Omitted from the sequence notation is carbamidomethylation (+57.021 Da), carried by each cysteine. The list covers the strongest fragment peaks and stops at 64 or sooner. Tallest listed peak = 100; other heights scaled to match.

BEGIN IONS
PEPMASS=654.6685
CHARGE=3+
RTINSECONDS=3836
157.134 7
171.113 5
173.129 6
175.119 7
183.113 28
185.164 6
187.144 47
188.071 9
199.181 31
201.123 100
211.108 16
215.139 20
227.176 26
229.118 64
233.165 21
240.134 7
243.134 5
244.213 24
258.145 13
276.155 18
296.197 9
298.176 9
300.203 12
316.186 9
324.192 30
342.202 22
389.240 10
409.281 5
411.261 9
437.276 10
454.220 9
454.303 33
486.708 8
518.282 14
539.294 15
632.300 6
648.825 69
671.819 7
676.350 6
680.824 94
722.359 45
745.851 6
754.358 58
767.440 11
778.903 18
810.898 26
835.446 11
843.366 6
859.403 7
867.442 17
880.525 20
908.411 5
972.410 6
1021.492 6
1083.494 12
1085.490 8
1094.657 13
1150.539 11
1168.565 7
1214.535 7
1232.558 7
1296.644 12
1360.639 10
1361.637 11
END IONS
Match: EVILFPTM[+15.9949]RPEDELEK
Match confidence: 99%
Mods: oxidation on M8
Molecular formula: C87H140N20O29S
Calculated mass: 1960.9816 Da
Error: +1.1 ppm
Share of listed intensity explained: 64%
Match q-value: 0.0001
Protein match: Lysine--tRNA ligase (EHI_047810, C4M7X2)
Position in protein: 552-567
Order taken from the database: E1-V2, T7-R9, P10-D12, E15-K16
Interpreted peaks: y2 276.155 | y3 389.240 | y4 518.282 | y7 859.403 | y10^2 632.300 | y11 1360.639 | y11^2 680.824 | y12^2 754.358 | y13^2 810.898 | y14^2 867.442 | b2 229.118 | b3 342.202 | y2-H2O 258.145 | y11-CH4SO 1296.644 | y11-CH4SO^2 648.825 | y11-H2O^2 671.819 | y12-CH4SO^2 722.359 | y12-NH3^2 745.851 | y13-CH4SO^2 778.903 | y14-CH4SO^2 835.446 | b2-H2O 211.108 | b3-H2O 324.192 | b4-H2O 437.276 | a2 201.123 | int(IL-CO) 199.181 | int(IL) 227.176 | int(EL) 243.134 | y11 M+1 1361.637
Further peaks fit a co-eluting peptide: TITILNAQPPLK (2+, m/z 654.90): b2 215.139 | b3 316.186 | y4 454.303 | y7 767.440 | y8 880.525 | y10 1094.657

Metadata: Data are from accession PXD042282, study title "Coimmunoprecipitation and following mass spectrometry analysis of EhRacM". Organism(s): Entamoeba histolytica HM-1:IMSS. The sample: strain: HM-1:IMSS; material: trophozoites; genotype: HA-EhRacM overexpression; treatment: DSP crosslinking; medium: BIS medium; extract: anti-HA co-immunoprecipitation eluate. Proteins were subjected to digestion with trypsin. What were the spectra measured on? Orbitrap Fusion Lumos.